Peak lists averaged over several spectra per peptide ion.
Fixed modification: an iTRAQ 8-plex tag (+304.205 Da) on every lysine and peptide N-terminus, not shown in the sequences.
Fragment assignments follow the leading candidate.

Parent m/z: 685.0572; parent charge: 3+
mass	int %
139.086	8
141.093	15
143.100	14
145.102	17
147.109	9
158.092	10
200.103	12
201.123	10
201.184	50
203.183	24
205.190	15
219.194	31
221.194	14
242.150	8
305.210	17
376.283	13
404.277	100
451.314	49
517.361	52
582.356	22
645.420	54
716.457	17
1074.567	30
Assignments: 200.103 internal QA, 242.150 internal LQ, 305.210 tag ion, 376.283 a1, 404.277 b1, 451.314 y1, 517.361 b2, 582.356 y2, 645.420 b3, 716.457 b4, 1074.567 b7
Interpretation: VLQAQDDIVNAMK
How sure: very high
Mods: only the fixed ones
Molecular formula: C75[13C]14H153N23[15N]2O27S
Bond coverage: 7 of 12

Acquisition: The sample under study is from Arabidopsis thaliana. Tandem mass spectra were obtained by HCD.